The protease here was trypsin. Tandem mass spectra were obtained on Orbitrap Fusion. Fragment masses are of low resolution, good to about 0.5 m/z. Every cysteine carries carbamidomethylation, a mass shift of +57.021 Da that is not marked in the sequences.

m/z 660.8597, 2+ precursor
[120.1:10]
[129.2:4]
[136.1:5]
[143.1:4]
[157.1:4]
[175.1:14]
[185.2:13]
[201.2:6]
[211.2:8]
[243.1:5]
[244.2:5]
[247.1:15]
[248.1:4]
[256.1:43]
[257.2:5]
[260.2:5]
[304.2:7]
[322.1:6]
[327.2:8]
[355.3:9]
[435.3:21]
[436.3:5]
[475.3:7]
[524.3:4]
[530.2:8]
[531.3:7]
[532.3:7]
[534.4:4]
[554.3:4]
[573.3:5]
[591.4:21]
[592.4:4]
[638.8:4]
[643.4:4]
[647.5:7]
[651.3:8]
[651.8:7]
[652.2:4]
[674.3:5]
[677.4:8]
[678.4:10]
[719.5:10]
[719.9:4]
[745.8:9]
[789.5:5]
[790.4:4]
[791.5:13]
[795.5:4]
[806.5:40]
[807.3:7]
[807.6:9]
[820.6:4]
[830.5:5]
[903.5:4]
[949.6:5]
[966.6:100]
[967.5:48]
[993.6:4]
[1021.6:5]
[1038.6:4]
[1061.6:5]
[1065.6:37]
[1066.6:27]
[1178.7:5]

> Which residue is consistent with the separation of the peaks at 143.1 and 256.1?
Observed difference: 113.0. Matching residue: leucine or isoleucine (L/I). Residue mass: 113.1.

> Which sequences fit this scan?
AAIVCSQGVLFR
Confidence: firm
Alternatives: none found

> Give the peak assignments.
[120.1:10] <immonium F>
[129.2:4] <unassigned>
[136.1:5] <unassigned>
[143.1:4] <b2>
[157.1:4] <y1-H2O>
[175.1:14] <y1>
[185.2:13] <unassigned>
[201.2:6] <unassigned>
[211.2:8] <unassigned>
[243.1:5] <unassigned>
[244.2:5] <unassigned>
[247.1:15] <unassigned>
[248.1:4] <unassigned>
[256.1:43] <b3>
[257.2:5] <unassigned>
[260.2:5] <unassigned>
[304.2:7] <y2-H2O>
[322.1:6] <y2>
[327.2:8] <a4>
[355.3:9] <b4>
[435.3:21] <y3>
[436.3:5] <y3 13C>
[475.3:7] <unassigned>
[524.3:4] <unassigned>
[530.2:8] <unassigned>
[531.3:7] <unassigned>
[532.3:7] <unassigned>
[534.4:4] <y4>
[554.3:4] <unassigned>
[573.3:5] <y5-H2O>
[591.4:21] <y5>
[592.4:4] <y5 13C>
[638.8:4] <unassigned>
[643.4:4] <unassigned>
[647.5:7] <unassigned>
[651.3:8] <unassigned>
[651.8:7] <unassigned>
[652.2:4] <unassigned>
[674.3:5] <unassigned>
[677.4:8] <unassigned>
[678.4:10] <unassigned>
[719.5:10] <y6>
[719.9:4] <unassigned>
[745.8:9] <unassigned>
[789.5:5] <y7-NH3>
[790.4:4] <unassigned>
[791.5:13] <unassigned>
[795.5:4] <unassigned>
[806.5:40] <y7>
[807.3:7] <unassigned>
[807.6:9] <unassigned>
[820.6:4] <unassigned>
[830.5:5] <unassigned>
[903.5:4] <unassigned>
[949.6:5] <y8-NH3>
[966.6:100] <y8>
[967.5:48] <y8 13C>
[993.6:4] <unassigned>
[1021.6:5] <unassigned>
[1038.6:4] <unassigned>
[1061.6:5] <unassigned>
[1065.6:37] <y9>
[1066.6:27] <y9 13C>
[1178.7:5] <y10>

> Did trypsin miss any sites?
No, none.